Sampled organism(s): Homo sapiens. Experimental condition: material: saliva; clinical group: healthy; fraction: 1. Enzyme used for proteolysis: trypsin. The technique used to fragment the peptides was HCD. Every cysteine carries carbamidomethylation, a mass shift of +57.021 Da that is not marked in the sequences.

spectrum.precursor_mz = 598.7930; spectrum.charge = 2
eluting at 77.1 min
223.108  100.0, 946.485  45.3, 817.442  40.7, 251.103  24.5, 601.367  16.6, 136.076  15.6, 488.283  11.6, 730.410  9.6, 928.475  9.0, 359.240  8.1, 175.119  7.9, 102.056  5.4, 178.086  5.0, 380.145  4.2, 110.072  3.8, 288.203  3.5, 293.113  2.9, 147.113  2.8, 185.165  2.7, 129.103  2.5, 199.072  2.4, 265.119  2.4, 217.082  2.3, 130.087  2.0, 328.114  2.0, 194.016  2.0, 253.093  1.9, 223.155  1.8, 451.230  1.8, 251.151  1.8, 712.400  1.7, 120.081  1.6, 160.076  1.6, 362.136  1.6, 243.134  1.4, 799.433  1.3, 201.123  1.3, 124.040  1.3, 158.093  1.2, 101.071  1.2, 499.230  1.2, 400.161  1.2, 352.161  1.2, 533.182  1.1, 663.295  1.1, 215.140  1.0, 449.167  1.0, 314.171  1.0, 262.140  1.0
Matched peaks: y1 (175.119) | y2 (288.203) | y3 (359.240) | y4 (488.283) | y5 (601.367) | y6 (730.410) | y7 (817.442) | y8 (946.485) | b2 (251.103) | b3 (380.145) | y1-NH3 (158.093) | y6-H2O (712.400) | y7-H2O (799.433) | y8-H2O (928.475) | b3-H2O (362.136) | b4-H2O (449.167) | a2 (223.108) | internal-Q(deam)S-H2O (199.072) | internal-EL-CO (215.140) | internal-Q(deam)S (217.082) | internal-EL (243.134) | internal-YQ(deam)-CO (265.119) | internal-YQ(deam) (293.113) | internal-LEA (314.171) | Imm-E (102.056) | Imm-Y (136.076)
Rank 1: SYQ(deam)SELEALR
How sure: near certain
Modifications: deamidation on Q3 | Precursor error: -0.5 ppm | Intensity explained: 88% | Bonds covered: 8 of 9 | Protein: Periplakin (PPL, O60437) | Position in protein: 1211-1220 | Species: Homo sapiens | Stretches of unproven order: S1-Y2